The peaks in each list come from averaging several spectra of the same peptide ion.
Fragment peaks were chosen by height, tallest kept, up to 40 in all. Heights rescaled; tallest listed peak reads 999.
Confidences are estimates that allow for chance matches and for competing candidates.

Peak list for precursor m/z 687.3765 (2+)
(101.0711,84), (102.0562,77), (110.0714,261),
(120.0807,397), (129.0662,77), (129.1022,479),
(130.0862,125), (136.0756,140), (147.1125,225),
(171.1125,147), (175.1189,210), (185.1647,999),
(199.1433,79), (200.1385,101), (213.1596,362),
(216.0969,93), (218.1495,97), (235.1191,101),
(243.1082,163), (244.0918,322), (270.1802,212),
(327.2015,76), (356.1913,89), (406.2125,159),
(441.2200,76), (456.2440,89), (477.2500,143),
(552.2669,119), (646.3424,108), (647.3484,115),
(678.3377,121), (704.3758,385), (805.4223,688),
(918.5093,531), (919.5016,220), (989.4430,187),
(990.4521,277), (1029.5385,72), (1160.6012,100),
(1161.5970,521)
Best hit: VINQ(deam)LTGGLAGMAK - 90%; alternatively VIN(deam)QLTGGLAGMAK - 5%
Monoisotopic mass: 1372.7384 Da | Backbone bonds with an ion: 10 of 13 | Source protein: Dihydrolipoyl dehydrogenase (lpdA, P0A9P0) | Protein positions: 93-106 | Residues the ladder does not order: V1-I2, G8-L9, G11-M12
Peak annotations, assuming the first:
- 185.1647: a2
- 805.4223: y9
- 918.5093: y10
- 1161.5970: y12
- 129.1022: y1-H2O
- 704.3758: y8
- 213.1596: b2
- 244.0918: NQ(deam) internal
- 147.1125: y1
- 919.5016: y10 13C
- 406.2125: y4
- 171.1125: GL internal
- 477.2500: y5
- 130.0862: y1-NH3
- 647.3484: y7
- 200.1385: y2-H2O
- 218.1495: y2
- 216.0969: TGG internal
- 456.2440: b4
- 101.0711: AG-CO internal
- 129.0662: AG internal
- 327.2015: b3
- 1029.5385: y11-H2O

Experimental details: The origin of the sample is Escherichia coli. Fragmentation was done with HCD.